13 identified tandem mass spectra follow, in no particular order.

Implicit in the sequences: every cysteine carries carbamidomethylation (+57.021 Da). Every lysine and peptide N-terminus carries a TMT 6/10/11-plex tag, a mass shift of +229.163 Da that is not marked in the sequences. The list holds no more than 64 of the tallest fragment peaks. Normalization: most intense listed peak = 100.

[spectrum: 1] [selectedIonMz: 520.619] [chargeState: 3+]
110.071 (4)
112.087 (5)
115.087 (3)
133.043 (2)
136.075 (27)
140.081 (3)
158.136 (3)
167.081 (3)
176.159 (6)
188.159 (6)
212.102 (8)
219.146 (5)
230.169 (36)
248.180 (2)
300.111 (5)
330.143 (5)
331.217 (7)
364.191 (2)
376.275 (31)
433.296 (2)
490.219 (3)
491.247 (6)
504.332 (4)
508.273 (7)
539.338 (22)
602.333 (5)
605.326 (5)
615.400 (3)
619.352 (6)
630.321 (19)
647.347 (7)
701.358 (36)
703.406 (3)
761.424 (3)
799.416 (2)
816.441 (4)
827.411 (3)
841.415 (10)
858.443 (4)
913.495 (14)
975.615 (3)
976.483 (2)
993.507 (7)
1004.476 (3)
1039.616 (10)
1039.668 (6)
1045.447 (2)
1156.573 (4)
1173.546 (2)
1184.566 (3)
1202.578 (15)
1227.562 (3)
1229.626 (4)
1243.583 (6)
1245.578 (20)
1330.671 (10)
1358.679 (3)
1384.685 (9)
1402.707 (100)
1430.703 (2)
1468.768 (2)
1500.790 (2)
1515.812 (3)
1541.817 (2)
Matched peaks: 112.087: imm. R-NH3; 133.043: imm. C(cam); 136.075: imm. Y; 230.169: tag ion; 331.217: b1; 364.191: b4-NH3++; 376.275: y1; 491.247: b2; 539.338: y2; 619.352: a3; 630.321: b3-NH3; 647.347: b3; 799.416: y4-NH3; 816.441: y4; 841.415: b5-NH3; 858.443: b5; 913.495: y5; 1004.476: b6-NH3; 1156.573: a7; 1184.566: b7; 1229.626: y7
Interpretation: TCRPNYYK
Assignment confidence: confident, 99%
Protein's organism: Nematostella vectensis

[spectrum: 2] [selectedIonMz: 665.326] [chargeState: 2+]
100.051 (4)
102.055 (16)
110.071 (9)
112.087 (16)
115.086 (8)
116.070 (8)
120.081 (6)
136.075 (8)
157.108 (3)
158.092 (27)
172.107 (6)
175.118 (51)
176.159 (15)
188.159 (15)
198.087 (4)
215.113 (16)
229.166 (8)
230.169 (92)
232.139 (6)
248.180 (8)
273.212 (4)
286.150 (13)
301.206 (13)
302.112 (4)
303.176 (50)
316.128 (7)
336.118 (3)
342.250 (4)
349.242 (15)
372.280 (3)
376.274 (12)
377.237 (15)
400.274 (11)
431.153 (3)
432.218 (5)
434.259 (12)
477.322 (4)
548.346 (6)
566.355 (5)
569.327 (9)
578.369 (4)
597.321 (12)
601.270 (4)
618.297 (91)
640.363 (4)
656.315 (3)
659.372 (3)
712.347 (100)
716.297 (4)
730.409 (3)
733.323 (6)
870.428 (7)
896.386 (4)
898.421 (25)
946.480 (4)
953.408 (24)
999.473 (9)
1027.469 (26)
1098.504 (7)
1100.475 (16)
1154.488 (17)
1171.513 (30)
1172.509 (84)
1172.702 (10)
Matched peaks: 102.055: imm. E; 112.087: imm. R-NH3; 120.081: imm. F; 136.075: imm. Y; 157.108: y1-H2O; 158.092: y1-NH3; 175.118: y1; 215.113: y2-NH3; 230.169: tag ion; 232.139: y2; 286.150: y3-NH3; 302.112: DW internal; 303.176: y3; 316.128: WE internal; 336.118: GYD internal; 349.242: a1; 377.237: b1; 431.153: DWE internal; 432.218: y4; 434.259: b2; 569.327: a3; 597.321: b3; 601.270: y5-NH3; 618.297: y5; 656.315: parent-H2O++; 712.347: b4; 716.297: y6-NH3; 733.323: y6; 870.428: a5; 896.386: y7; 898.421: b5; 953.408: y8; 999.473: a6; 1027.469: b6; 1098.504: b7
Interpretation: FGYDWEAGR
Assignment confidence: confident, 99%

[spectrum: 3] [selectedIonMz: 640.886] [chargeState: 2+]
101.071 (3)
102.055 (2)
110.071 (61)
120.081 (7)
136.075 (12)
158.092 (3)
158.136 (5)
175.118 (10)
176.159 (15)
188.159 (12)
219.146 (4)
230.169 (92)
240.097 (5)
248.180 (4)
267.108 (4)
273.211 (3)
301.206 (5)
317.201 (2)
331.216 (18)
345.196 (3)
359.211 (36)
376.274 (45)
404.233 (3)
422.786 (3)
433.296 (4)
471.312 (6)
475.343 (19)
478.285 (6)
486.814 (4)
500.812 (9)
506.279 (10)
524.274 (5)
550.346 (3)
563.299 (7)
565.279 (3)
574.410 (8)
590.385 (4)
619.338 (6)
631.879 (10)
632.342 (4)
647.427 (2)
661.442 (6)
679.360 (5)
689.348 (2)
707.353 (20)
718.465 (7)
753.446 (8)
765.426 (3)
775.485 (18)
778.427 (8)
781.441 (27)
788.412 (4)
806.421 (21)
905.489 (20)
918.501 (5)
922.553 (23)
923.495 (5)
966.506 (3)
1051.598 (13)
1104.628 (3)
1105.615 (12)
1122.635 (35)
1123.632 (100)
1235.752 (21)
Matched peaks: 102.055: imm. E; 120.081: imm. F; 230.169: tag ion; 331.216: a1; 359.211: b1; 376.274: y1; 475.343: y2; 478.285: a2; 506.279: b2; 563.299: b3; 574.410: y3; 631.879: parent-H2O++; 661.442: y4; 679.360: a5; 689.348: b5-H2O; 707.353: b5; 718.465: y5; 775.485: y6; 778.427: a6; 788.412: b6-H2O; 806.421: b6; 905.489: b7; 922.553: y7
Interpretation: EFGGSVVK
Assignment confidence: confident, 99%
Protein's organism: Nematostella vectensis

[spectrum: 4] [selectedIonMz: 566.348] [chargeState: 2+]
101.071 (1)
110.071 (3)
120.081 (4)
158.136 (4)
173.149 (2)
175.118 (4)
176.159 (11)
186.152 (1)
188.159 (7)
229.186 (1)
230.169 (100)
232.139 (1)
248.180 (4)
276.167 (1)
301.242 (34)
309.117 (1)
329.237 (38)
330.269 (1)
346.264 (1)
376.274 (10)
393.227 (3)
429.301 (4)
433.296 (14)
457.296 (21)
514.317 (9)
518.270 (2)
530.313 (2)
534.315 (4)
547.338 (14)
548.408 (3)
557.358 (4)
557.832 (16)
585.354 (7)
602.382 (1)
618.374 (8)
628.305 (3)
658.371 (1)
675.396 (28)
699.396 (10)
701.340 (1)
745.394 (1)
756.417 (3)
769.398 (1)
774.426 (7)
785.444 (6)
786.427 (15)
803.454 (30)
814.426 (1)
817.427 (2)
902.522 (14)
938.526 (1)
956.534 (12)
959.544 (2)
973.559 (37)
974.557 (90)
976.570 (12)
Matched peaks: 101.071: imm. Q; 230.169: tag ion; 301.242: a1; 329.237: b1; 376.274: y1; 429.301: a2; 433.296: y2; 457.296: b2; 514.317: b3; 530.313: y3-NH3; 547.338: y3; 557.358: a4; 557.832: parent-NH3++; 585.354: b4; 618.374: y4; 658.371: y5-NH3; 675.396: y5; 699.396: b5; 756.417: b6; 786.427: y6-NH3; 803.454: y6
Interpretation: VQGANGK
Assignment confidence: confident, 99%
Protein's organism: Nematostella vectensis

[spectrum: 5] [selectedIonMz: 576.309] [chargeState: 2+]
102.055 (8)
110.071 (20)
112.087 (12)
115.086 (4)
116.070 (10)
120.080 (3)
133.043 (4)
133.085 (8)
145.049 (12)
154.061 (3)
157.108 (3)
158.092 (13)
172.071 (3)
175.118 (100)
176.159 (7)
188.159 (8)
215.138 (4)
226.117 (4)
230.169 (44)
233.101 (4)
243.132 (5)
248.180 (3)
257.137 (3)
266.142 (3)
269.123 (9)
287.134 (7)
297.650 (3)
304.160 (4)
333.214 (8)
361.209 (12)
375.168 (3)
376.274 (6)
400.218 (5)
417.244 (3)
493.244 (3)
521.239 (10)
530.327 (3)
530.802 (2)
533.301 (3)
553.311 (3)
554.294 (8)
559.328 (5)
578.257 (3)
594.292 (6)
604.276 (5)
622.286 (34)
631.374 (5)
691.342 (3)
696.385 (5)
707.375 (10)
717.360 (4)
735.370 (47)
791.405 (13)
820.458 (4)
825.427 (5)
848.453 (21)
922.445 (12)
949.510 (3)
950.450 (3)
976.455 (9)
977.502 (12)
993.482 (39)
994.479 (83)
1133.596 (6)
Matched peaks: 102.055: imm. E; 112.087: imm. R-NH3; 133.043: imm. C(cam); 157.108: y1-H2O; 158.092: y1-NH3; 175.118: y1; 215.138: TL internal; 230.169: tag ion; 243.132: LE internal; 287.134: y2-NH3; 304.160: y2; 333.214: a1; 361.209: b1; 375.168: CTL internal; 400.218: y3-NH3; 417.244: y3; 493.244: a2; 521.239: b2; 530.327: y4; 594.292: a3; 604.276: b3-H2O; 622.286: b3; 631.374: y5; 707.375: a4; 717.360: b4-H2O; 735.370: b4; 791.405: y6; 820.458: a5; 848.453: b5; 977.502: b6
Interpretation: MCTLLER
Assignment confidence: confident, 99%
Protein's organism: Nematostella vectensis

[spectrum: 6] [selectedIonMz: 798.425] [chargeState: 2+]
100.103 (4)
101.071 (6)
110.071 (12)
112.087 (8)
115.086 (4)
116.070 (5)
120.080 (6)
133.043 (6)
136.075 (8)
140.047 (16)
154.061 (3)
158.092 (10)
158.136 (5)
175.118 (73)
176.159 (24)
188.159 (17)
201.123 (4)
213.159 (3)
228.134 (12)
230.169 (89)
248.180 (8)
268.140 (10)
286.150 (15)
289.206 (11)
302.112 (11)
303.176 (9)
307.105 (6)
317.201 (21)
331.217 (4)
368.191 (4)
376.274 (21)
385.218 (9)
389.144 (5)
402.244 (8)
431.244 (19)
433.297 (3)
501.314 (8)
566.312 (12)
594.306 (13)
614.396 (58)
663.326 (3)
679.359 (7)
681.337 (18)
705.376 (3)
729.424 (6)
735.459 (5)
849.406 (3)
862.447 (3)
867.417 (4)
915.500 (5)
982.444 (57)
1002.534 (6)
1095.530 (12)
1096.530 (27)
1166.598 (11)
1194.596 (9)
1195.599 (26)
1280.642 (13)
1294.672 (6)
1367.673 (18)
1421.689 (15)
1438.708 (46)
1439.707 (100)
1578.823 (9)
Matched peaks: 101.071: imm. Q; 112.087: imm. R-NH3; 136.075: imm. Y; 158.092: y1-NH3; 175.118: y1; 213.159: IV internal; 228.134: VQ internal; 230.169: tag ion; 286.150: y2-NH3; 289.206: a1; 302.112: WD internal; 303.176: y2; 317.201: b1; 385.218: y3-NH3; 389.144: SWD internal; 402.244: y3; 431.244: b2; 501.314: y4; 566.312: a3; 594.306: b3; 614.396: y5; 663.326: b4-H2O; 681.337: b4; 729.424: y6; 849.406: b5-H2O; 867.417: b5; 915.500: y7; 982.444: b6; 1002.534: y8; 1095.530: b7; 1166.598: a8; 1194.596: b8
Interpretation: SNYSWDIVVQR
Assignment confidence: confident, 99%
Protein's organism: Nematostella vectensis

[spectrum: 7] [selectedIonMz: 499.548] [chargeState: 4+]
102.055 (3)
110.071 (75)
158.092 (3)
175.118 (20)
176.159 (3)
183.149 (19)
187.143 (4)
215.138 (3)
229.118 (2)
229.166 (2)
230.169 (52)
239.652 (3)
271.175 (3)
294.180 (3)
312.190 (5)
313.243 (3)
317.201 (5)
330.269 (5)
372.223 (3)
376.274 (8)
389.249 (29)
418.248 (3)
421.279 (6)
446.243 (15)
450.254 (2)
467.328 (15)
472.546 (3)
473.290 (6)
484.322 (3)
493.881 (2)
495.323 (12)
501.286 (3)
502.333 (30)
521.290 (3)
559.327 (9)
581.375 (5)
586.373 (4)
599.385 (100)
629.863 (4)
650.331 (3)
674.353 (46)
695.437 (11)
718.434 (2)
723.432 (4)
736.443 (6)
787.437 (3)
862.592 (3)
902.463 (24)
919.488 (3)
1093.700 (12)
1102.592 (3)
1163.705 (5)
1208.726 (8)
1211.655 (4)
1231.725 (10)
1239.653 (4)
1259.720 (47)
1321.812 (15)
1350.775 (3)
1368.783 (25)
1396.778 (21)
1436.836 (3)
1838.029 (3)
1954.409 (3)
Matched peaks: 102.055: imm. E; 110.071: imm. H; 158.092: y1-NH3; 175.118: y1; 187.143: LT-CO internal; 215.138: LT internal; 229.118: LD internal; 230.169: tag ion; 271.175: y2-NH3; 294.180: PLT-H2O internal; 312.190: PLT internal; 317.201: b1; 372.223: y3-NH3; 389.249: y3; 418.248: a2; 446.243: b2; 467.328: KH-CO internal; 473.290: DK internal; 484.322: y4-H2O; 495.323: KH internal; 502.333: y4; 559.327: b3; 581.375: y5-H2O; 586.373: IDK internal; 599.385: y5; 674.353: b4; 718.434: y6-H2O; 723.432: IDKH internal; 736.443: y6; 787.437: b5; 902.463: b6; 1093.700: y7; 1208.726: y8; 1231.725: a7; 1259.720: b7; 1321.812: y9; 1368.783: a8; 1396.778: b8; 1436.836: y10
Interpretation: SELDIDKHPLTIR
Assignment confidence: confident, 99%
Protein's organism: Nematostella vectensis

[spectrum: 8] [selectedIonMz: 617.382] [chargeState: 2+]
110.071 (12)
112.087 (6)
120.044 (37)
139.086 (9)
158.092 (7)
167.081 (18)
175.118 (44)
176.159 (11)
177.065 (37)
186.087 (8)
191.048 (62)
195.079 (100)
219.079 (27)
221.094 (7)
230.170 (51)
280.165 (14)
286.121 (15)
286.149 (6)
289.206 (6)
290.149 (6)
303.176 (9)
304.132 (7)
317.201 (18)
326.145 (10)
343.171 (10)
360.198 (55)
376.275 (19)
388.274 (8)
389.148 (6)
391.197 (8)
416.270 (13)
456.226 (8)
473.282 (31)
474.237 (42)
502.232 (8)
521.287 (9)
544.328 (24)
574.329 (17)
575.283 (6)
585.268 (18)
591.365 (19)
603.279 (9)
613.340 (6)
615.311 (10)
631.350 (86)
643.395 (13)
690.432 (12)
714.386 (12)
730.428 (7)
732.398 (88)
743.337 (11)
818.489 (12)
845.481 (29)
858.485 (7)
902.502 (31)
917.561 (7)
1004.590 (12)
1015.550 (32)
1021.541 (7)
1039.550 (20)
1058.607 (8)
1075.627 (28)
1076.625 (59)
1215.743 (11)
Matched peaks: 230.170: tag ion; 289.206: a1; 317.201: b1; 376.275: y1; 388.274: a2; 416.270: b2; 544.328: b3; 591.365: y3; 643.395: b4; 690.432: y4; 730.428: b5; 818.489: y5; 858.485: b6; 917.561: y6
Interpretation: SVQVSQK
Assignment confidence: fairly confident, 90%
Protein's organism: Nematostella vectensis

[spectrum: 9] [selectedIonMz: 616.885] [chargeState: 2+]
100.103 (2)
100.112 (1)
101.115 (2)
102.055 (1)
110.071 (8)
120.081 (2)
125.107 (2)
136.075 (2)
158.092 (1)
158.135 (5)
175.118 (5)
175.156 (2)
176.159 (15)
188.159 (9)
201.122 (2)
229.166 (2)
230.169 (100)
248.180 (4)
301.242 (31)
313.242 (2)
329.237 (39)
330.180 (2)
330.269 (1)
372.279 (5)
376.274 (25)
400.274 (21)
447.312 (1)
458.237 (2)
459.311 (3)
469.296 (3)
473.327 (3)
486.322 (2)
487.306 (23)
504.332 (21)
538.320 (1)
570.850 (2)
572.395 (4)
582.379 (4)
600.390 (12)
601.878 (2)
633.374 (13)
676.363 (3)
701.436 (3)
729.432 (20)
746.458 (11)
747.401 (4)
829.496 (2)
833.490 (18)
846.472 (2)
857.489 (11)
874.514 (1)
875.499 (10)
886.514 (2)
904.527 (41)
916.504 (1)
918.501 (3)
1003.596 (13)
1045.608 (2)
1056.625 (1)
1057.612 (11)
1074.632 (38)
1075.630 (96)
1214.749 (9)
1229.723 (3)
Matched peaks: 102.055: imm. E; 201.122: SL internal; 230.169: tag ion; 301.242: a1; 329.237: b1; 372.279: a2; 376.274: y1; 400.274: b2; 459.311: a3; 469.296: b3-H2O; 486.322: y2-H2O; 487.306: b3; 504.332: y2; 572.395: a4; 582.379: b4-H2O; 600.390: b4; 633.374: y3; 701.436: a5; 729.432: b5; 746.458: y4; 829.496: a6; 833.490: y5; 857.489: b6; 886.514: y6-H2O; 904.527: y6
Interpretation: VASLEQK
Assignment confidence: confident, 99%
Protein's organism: Nematostella vectensis

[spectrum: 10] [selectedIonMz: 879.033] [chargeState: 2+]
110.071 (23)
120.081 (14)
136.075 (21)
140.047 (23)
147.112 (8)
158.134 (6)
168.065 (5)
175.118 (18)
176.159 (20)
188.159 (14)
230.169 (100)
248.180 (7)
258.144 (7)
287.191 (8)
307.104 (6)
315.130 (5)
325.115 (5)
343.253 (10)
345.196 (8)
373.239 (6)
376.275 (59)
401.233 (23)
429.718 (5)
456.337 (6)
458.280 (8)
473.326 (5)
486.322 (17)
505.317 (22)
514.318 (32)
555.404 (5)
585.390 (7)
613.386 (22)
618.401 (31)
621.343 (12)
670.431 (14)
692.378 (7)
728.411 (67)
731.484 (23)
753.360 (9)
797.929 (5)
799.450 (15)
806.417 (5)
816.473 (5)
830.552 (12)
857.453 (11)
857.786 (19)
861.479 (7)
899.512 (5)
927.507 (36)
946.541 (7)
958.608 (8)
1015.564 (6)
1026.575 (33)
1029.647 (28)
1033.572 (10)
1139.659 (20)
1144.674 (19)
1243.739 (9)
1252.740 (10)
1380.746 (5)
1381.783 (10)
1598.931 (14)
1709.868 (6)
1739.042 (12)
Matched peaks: 230.169: tag ion; 287.191: b1; 315.130: DAQ internal; 373.239: a2; 376.275: y1; 401.233: b2; 486.322: a3; 505.317: y2; 514.318: b3; 585.390: a4; 613.386: b4; 618.401: y3; 728.411: b5; 731.484: y4; 799.450: b6; 830.552: y5; 899.512: a7; 927.507: b7; 958.608: y6; 1026.575: b8; 1029.647: y7; 1139.659: b9; 1144.674: y8; 1243.739: y9; 1252.740: b10; 1381.783: b11
Interpretation: GNLVDAQVILEK
Assignment confidence: confident, 99%
Protein's organism: Nematostella vectensis

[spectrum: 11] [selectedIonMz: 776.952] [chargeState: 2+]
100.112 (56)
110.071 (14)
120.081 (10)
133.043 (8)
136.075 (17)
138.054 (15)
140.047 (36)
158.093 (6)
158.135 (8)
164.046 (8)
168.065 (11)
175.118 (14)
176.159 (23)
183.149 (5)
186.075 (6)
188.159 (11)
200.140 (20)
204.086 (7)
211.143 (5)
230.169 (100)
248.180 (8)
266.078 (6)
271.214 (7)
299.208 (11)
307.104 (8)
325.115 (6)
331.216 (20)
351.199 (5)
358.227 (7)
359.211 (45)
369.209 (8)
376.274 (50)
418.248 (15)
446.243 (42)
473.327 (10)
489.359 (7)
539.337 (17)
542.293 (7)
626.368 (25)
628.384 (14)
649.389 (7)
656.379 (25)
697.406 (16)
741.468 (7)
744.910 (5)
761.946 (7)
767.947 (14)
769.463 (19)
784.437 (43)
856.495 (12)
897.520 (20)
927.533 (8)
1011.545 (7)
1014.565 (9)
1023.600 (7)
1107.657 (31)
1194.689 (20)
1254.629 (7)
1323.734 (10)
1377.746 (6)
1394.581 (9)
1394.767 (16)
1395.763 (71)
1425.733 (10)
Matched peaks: 136.075: imm. Y; 183.149: PI-CO internal; 211.143: PI internal; 230.169: tag ion; 331.216: a1; 359.211: b1; 376.274: y1; 418.248: a2; 446.243: b2; 539.337: y2; 626.368: y3; 628.384: a4; 656.379: b4; 697.406: y4; 741.468: a5; 767.947: parent-H2O++; 769.463: b5; 784.437: y5; 856.495: b6; 897.520: y6; 927.533: b7; 1014.565: b8; 1107.657: y8; 1194.689: y9
Interpretation: ESPIISASYK
Assignment confidence: confident, 99%

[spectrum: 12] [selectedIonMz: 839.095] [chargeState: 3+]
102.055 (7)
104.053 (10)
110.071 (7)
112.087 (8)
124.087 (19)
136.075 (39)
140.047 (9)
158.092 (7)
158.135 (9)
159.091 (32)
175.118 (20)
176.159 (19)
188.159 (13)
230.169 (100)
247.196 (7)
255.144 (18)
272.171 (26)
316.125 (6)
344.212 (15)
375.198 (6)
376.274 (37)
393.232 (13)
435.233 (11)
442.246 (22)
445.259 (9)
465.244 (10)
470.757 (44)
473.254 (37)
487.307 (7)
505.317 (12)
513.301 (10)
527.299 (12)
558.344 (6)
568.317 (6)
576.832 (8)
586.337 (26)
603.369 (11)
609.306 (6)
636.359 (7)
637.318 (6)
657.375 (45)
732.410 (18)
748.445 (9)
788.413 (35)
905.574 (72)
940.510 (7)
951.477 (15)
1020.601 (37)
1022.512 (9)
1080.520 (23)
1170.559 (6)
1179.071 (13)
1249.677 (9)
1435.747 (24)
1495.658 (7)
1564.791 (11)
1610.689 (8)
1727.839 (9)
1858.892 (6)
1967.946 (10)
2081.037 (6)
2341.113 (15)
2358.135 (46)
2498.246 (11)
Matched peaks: 102.055: imm. E; 104.053: imm. M; 112.087: imm. R-NH3; 136.075: imm. Y; 158.092: y1-NH3; 159.091: imm. W; 175.118: y1; 230.169: tag ion; 255.144: y2-NH3; 272.171: y2; 316.125: EW internal; 344.212: b1; 435.233: y3; 445.259: a2; 473.254: b2; 558.344: a3; 568.317: y7++; 586.337: b3; 657.375: b4; 788.413: b5; 905.574: y5; 951.477: b6; 1020.601: y6; 1080.520: b7; 1249.677: y8; 1435.747: y9; 1495.658: b10; 1564.791: y10; 1610.689: b11; 1727.839: y11; 1858.892: y12; 1967.946: b12; 2081.037: b13
Interpretation: NELAMYEWNDDKLYPR
Assignment confidence: confident, 99%

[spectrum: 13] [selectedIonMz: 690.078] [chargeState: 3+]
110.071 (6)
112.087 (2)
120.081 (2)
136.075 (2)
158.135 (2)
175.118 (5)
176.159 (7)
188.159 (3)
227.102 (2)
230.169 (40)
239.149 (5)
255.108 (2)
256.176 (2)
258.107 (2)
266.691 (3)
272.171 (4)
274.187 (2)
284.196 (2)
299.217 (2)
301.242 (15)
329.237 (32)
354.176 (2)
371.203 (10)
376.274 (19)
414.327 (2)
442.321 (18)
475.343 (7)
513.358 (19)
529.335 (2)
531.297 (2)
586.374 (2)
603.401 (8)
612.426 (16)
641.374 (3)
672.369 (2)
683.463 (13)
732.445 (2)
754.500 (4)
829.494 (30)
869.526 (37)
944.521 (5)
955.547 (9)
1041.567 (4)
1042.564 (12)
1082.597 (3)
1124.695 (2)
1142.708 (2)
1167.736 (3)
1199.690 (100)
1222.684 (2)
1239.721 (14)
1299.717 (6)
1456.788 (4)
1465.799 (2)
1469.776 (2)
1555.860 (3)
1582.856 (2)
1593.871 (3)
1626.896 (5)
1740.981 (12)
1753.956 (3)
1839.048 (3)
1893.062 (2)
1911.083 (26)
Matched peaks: 112.087: imm. R-NH3; 227.102: PE internal; 230.169: tag ion; 256.176: VR internal; 258.107: EQ internal; 284.196: IAV internal; 301.242: a1; 329.237: b1; 371.203: DVR internal; 376.274: y1; 414.327: a2; 442.321: b2; 475.343: y2; 513.358: b3; 586.374: y3-NH3; 603.401: y3; 612.426: b4; 683.463: b5; 732.445: y4; 754.500: b6; 829.494: y5; 869.526: b7; 944.521: y6; 1124.695: b9; 1199.690: y8; 1222.684: b10-NH3; 1239.721: b10; 1456.788: y11; 1555.860: y12; 1593.871: b13; 1626.896: y13
Interpretation: VIAVAADVRDPEQVK
Assignment confidence: confident, 99%

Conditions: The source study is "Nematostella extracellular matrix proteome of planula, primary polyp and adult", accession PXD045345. Sample species: Nematostella vectensis. Protease for the digest: trypsin. Source instrument: Q Exactive.